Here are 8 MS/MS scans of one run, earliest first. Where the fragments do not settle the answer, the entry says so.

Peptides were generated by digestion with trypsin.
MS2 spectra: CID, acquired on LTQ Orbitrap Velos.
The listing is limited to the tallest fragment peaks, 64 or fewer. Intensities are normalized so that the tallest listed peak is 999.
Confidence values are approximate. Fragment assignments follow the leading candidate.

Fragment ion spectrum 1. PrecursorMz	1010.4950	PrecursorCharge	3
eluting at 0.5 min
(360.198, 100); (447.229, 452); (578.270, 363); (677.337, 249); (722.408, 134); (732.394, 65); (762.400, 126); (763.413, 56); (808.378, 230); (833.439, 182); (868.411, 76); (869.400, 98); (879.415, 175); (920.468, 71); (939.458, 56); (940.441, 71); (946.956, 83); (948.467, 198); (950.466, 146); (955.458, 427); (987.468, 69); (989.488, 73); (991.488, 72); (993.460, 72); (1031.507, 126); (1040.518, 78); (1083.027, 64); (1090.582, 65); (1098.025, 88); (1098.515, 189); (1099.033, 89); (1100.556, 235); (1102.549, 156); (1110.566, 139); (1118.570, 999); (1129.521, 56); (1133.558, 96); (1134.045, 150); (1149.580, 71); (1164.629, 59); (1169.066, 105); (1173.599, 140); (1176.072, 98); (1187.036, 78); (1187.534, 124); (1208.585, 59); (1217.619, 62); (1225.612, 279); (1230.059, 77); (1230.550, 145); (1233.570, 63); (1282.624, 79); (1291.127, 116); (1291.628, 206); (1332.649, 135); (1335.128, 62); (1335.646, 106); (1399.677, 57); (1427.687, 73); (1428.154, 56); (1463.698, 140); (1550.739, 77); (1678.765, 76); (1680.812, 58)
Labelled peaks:
360.198 → y3
447.229 → y4
578.270 → y5
677.337 → y6
808.378 → y7
879.415 → y8
955.458 → y18++
1040.518 → y20++
1098.025 → y21++
1169.066 → y23++
1225.612 → y24++
762.400 → b7
833.439 → b8
948.467 → b9
1118.570 → b11
946.956 → y18-NH3++
1031.507 → y20-H2O++
987.468 → b10-H2O
1100.556 → b11-H2O
920.468 → a9
1090.582 → a11
Best hit: LTAYELAADGIPTTLITDSMAAMVMSQGR via the M+2 peak, probability 90%

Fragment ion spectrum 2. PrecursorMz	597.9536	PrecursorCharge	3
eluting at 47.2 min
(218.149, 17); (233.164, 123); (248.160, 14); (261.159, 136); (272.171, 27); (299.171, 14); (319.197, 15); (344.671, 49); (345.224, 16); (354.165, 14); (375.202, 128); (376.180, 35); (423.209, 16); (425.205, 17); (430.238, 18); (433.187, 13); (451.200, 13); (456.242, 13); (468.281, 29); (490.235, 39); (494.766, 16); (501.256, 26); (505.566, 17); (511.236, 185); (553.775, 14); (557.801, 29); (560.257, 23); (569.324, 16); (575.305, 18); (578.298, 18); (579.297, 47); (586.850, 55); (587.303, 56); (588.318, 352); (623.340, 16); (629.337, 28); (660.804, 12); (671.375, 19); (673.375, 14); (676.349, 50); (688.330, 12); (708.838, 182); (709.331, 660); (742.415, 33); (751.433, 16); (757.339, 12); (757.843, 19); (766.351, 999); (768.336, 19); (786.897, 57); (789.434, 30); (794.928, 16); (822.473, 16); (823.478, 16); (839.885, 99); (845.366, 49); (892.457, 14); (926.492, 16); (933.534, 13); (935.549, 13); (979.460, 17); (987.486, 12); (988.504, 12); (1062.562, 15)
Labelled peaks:
345.224 → y3
660.804 → y13++
709.331 → y14++
766.351 → y15++
511.236 → y15+++
839.885 → y16++
560.257 → y16+++
261.159 → b2
375.202 → b3
757.339 → y15-H2O++
757.843 → y15-NH3++
233.164 → a2
Best hit: IFNPDGSEAEKSGN(deam)GLR, probability 55%; or other, probability 45%

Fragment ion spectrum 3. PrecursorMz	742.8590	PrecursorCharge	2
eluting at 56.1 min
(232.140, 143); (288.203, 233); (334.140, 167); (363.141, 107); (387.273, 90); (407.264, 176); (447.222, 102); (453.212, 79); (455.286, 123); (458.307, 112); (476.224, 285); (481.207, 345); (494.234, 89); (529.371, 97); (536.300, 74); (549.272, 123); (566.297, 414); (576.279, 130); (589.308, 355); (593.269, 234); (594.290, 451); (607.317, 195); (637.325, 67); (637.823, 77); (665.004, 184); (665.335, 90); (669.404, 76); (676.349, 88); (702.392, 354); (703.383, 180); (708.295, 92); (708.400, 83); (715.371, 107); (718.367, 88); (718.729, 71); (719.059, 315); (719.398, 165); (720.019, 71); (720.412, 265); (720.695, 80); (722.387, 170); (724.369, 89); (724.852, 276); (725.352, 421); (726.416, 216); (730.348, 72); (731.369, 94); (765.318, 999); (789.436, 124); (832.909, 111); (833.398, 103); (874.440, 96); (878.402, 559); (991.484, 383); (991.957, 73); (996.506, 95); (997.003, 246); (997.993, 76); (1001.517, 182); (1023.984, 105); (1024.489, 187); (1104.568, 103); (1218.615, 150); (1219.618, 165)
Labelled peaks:
593.269 → y5
708.295 → y6
765.318 → y7
878.402 → y8
991.484 → y9
1104.568 → y10
1218.615 → y11
494.234 → b4
607.317 → b5
363.141 → b3-H2O
476.224 → b4-H2O
589.308 → b5-H2O
702.392 → b6-H2O
874.440 → b8-H2O
1219.618 → y11 iso1
Best hit: Q(deam)HNLLIGDSMAER, probability 95%

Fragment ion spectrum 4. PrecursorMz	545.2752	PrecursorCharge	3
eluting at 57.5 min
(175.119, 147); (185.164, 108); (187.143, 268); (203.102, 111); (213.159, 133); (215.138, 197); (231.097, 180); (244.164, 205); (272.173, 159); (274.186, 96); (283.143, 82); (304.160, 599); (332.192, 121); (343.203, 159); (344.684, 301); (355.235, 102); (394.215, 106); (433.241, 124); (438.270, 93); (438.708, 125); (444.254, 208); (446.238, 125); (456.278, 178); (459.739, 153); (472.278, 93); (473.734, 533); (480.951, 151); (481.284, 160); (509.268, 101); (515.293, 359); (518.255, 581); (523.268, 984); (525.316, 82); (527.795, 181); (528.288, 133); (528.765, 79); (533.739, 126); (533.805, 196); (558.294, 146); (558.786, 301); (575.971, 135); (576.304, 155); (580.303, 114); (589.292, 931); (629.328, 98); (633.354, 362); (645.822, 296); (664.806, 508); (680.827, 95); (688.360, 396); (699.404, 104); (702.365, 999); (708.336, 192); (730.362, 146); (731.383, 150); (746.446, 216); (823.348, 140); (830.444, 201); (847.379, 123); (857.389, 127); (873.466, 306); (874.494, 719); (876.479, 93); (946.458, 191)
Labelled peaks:
175.119 → y1
274.186 → y2
518.255 → y4
589.292 → y5
688.360 → y6
344.684 → y6++
394.215 → y7++
946.458 → b10
473.734 → b10++
523.268 → b11++
558.786 → b12++
680.827 → b14++
730.362 → b15++
Best hit: AGEQ(deam)GKGFAVVADEVR, probability 65%; or other, probability 35%

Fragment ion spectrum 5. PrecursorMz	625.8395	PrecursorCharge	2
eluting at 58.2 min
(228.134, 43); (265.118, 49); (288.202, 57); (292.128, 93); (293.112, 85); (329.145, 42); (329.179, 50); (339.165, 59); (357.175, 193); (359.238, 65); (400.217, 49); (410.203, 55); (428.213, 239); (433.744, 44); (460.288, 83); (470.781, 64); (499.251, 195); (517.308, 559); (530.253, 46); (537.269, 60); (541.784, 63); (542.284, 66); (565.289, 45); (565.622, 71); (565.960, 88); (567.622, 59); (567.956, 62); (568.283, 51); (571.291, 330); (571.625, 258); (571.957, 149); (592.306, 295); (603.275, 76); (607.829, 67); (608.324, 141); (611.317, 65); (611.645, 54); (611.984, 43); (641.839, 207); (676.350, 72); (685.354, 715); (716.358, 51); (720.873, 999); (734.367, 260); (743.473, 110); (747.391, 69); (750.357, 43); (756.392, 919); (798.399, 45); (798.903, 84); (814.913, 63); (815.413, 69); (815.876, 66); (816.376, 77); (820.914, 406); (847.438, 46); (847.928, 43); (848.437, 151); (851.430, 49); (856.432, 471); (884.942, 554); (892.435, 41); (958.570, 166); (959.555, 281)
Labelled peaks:
288.202 → y2
359.238 → y3
460.288 → y4
517.308 → y5
743.473 → y7
958.570 → y9
293.112 → b2
734.367 → b6
892.435 → b8
470.781 → y9-H2O++
603.275 → b5-H2O
716.358 → b6-H2O
265.118 → a2
Best hit: YQ(deam)SQLIGTAIR, probability 80%; or YQSQ(deam)LIGTAIR, probability 20%

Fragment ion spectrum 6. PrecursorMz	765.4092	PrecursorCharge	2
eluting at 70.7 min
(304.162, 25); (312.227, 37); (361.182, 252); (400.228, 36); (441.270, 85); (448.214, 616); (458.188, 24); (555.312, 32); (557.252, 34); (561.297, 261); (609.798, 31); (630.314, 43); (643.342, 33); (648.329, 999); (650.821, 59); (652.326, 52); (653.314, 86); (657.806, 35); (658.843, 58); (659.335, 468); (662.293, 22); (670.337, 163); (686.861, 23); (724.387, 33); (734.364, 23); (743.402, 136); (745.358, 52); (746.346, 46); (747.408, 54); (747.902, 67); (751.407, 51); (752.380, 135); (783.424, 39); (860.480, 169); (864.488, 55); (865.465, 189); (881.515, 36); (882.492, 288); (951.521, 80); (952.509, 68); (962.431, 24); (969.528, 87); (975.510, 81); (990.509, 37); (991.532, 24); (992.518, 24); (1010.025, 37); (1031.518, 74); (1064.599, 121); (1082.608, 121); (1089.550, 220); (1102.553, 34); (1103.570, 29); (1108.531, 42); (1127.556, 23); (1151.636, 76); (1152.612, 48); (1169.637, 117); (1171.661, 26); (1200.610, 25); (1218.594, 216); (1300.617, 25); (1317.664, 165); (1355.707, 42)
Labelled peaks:
304.162 → y2
361.182 → y3
448.214 → y4
561.297 → y5
648.329 → y6
860.480 → y8
975.510 → y9
1089.550 → y10
1218.594 → y11
609.798 → y11++
1317.664 → y12
659.335 → y12++
312.227 → b3
441.270 → b4
555.312 → b5
670.337 → b6
882.492 → b8
969.528 → b9
1082.608 → b10
1169.637 → b11
1355.707 → b13
630.314 → y6-H2O
743.402 → y7-H2O
650.821 → y12-NH3++
652.326 → b6-H2O
653.314 → b6-NH3
752.380 → b7-NH3
864.488 → b8-H2O
865.465 → b8-NH3
951.521 → b9-H2O
1064.599 → b10-H2O
1151.636 → b11-H2O
1152.612 → b11-NH3
458.188 → internal VENN(deam)
Best hit: LVVENN(deam)VLSLSGER, probability 98%

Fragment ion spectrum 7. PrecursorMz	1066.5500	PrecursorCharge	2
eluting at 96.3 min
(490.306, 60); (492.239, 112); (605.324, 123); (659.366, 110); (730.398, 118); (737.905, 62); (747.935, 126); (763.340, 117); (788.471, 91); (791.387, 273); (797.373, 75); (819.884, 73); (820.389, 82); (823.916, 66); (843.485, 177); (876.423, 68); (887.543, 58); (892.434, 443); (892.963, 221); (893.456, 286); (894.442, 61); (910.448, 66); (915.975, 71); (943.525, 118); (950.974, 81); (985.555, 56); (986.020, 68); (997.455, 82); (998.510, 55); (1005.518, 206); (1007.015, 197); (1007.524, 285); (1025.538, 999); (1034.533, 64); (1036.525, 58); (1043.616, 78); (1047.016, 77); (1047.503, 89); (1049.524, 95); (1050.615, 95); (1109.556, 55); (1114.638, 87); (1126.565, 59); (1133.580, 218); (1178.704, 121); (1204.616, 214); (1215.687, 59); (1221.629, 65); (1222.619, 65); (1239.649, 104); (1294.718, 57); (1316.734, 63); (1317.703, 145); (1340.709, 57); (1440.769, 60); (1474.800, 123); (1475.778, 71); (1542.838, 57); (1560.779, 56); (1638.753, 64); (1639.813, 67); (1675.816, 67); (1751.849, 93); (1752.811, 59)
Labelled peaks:
492.239 → y4
605.324 → y5
791.387 → y7
892.434 → y8
1005.518 → y9
1133.580 → y10
1204.616 → y11
1317.703 → y12
1560.779 → y14
1675.816 → y15
998.510 → b9
1126.565 → b10
1239.649 → b11
1340.709 → b12
797.373 → b7-NH3
910.448 → b8-NH3
1109.556 → b10-NH3
1221.629 → b11-H2O
1222.619 → b11-NH3
1751.849 → b16-NH3
Best hit: LQTIDNELAQITGEIETSR via the M+1 peak, probability 99%

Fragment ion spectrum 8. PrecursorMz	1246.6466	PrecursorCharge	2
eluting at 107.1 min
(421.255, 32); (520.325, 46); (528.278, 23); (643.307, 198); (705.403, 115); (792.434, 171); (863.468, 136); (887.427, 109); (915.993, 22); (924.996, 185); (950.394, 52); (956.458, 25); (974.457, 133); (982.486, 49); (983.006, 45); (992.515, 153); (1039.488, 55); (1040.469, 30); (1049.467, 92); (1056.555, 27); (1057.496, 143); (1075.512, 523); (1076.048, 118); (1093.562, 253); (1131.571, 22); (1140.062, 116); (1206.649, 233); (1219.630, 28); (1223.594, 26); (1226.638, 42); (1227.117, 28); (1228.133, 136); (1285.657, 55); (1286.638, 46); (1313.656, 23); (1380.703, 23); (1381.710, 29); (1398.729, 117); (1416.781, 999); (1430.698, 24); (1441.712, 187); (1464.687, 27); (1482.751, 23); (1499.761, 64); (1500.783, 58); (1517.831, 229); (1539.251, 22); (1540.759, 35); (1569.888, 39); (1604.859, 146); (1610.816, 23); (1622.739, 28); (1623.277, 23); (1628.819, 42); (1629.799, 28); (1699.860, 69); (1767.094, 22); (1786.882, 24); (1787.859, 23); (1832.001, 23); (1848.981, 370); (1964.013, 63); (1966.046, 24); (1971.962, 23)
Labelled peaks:
421.255 → y3
520.325 → y4
705.403 → y6
792.434 → y7
863.468 → y8
992.515 → y9
1093.562 → y10
1206.649 → y11
1416.781 → y13
1517.831 → y14
1604.859 → y15
1848.981 → y17
924.996 → y17++
1964.013 → y18
1140.062 → y20++
528.278 → b4
643.307 → b5
887.427 → b7
974.457 → b8
1075.512 → b9
1285.657 → b11
1398.729 → b12
1499.761 → b13
1628.819 → b14
1699.860 → b15
1786.882 → b16
1971.962 → b18
915.993 → y17-H2O++
956.458 → b8-H2O
1057.496 → b9-H2O
1380.703 → b12-H2O
1610.816 → b14-H2O
1381.710 → b12-H2O iso1
Best hit: LVEWDPFSTPILTEASGQVVFR via the M+1 peak, probability 99%